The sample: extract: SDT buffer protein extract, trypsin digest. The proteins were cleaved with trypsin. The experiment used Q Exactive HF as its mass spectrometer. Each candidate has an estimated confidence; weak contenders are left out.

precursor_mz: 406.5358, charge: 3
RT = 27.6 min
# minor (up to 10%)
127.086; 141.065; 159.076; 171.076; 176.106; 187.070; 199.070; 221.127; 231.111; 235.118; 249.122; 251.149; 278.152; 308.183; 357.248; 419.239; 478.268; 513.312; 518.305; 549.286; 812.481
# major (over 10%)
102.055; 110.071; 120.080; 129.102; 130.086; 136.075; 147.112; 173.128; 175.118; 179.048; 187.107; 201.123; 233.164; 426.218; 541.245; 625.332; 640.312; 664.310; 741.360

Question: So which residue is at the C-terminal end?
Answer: Arginine (R).

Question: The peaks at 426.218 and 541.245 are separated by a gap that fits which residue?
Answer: The gap comes to 115.027. The residue that fits is aspartate (D), residue mass 115.027.

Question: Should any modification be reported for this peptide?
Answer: None to report.

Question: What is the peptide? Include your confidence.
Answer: ESIFTVDGGHR
Estimated probability: 99%

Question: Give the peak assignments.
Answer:
m/z 102.055: a1
m/z 110.071: imm. H
m/z 120.080: imm. F
m/z 173.128: int(SI-28)
m/z 175.118: y1
m/z 199.070: b2-18
m/z 201.123: int(SI)
m/z 221.127: int(FT-28)
m/z 231.111: int(FT-18)
m/z 249.122: int(FT)
m/z 426.218: y4
m/z 541.245: y5
m/z 640.312: y6
m/z 741.360: y7